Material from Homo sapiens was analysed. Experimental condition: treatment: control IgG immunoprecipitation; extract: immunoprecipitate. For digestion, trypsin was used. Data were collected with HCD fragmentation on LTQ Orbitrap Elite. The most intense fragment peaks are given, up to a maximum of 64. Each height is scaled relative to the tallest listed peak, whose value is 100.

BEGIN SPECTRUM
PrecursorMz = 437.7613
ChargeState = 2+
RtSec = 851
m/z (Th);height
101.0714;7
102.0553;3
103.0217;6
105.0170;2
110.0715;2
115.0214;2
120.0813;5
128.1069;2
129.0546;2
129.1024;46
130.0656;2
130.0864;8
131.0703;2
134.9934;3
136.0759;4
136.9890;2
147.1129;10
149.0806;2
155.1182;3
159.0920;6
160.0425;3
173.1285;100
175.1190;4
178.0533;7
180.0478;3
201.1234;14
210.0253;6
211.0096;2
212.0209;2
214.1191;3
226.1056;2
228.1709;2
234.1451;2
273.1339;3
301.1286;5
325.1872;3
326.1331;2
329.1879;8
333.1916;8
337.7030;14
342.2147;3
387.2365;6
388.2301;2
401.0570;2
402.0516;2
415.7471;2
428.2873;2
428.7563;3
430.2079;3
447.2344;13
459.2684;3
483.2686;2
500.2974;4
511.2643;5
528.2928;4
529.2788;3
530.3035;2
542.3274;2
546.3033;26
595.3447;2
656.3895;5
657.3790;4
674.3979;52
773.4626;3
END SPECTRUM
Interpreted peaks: 173.1285 -> a2, 674.3979 -> y5, 129.1024 -> y1-H2O, 546.3033 -> y4, 201.1234 -> b2, 337.7030 -> y5 2+, 447.2344 -> y3, 147.1129 -> y1, 130.0864 -> y1-NH3, 329.1879 -> y5-NH3 2+, 333.1916 -> y2, 387.2365 -> y6 2+, 159.0920 -> imm. W, 301.1286 -> int(NW), 528.2928 -> y4-H2O, 430.2079 -> y3-NH3, 428.7563 -> precursor-H2O 2+, 773.4626 -> y6, 273.1339 -> int(NW-CO), 529.2788 -> y4-NH3, 214.1191 -> int(VN), 342.2147 -> int(KVN), 542.3274 -> b5, 428.2873 -> b4, 228.1709 -> int(VK)
Call: TVKVNWK
Certainty: confident
Elemental formula: C41H67N11O10 | Bonds covered: 6 of 6 | Precursor neutral mass: 873.508 Da | Order taken from the database: none